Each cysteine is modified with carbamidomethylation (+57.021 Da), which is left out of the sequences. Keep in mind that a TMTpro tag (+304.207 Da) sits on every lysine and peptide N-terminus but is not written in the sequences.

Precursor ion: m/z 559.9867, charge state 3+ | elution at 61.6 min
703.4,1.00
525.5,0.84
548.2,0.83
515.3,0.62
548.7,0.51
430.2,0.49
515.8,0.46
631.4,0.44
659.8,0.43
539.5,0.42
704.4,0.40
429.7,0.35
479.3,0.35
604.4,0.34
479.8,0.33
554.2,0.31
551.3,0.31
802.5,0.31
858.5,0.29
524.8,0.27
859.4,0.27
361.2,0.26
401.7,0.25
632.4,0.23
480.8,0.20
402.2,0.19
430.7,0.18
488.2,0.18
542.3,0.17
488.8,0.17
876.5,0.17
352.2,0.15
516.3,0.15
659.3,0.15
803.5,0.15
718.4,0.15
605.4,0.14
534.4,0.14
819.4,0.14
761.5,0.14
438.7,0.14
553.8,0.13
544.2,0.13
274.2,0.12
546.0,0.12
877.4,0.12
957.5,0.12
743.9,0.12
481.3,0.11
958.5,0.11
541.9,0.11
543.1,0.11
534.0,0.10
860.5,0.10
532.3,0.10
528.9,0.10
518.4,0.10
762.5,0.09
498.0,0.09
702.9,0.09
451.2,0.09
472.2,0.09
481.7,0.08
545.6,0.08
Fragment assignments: [(274.2, "y2"), (361.2, "y3"), (631.4, "y6"), (718.4, "y7"), (819.4, "y8"), (876.5, "y9"), (438.7, "y9^2"), (488.2, "y10^2"), (604.4, "b3"), (703.4, "b4"), (802.5, "b5"), (481.3, "b7^2"), (659.8, "b11^2"), (702.9, "b12^2"), (515.3, "b8-18^2"), (554.2, "p-18^3"), (605.4, "b3 M+1"), (632.4, "y6 M+1"), (704.4, "b4 M+1"), (803.5, "b5 M+1"), (877.4, "y9 M+1")]
Match: EGLVVGTSGNVSVR, 0.99
Modifications: only the fixed ones
Molecular formula: C65[13C]7H125N19[15N]2O24
Monoisotopic mass: 1676.9382 Da
Explained intensity: 38%
Cleavages seen: 8 of 13
Taxon: Streptomyces formicae
Precursor neutral mass: 1676.938 Da
Stretches of unproven order: E1-L3, G9-V11, V13-R14

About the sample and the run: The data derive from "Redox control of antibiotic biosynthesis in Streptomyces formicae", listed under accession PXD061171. Species sampled: Streptomyces formicae. Sample details: material: whole-cell biomass; medium: SFM agar; time: 5 days growth. Proteins were cut into peptides with trypsin. The mass spectrometer used was Orbitrap Eclipse, with CID as the fragmentation method. Fragment masses are of low resolution, good to about 0.5 m/z.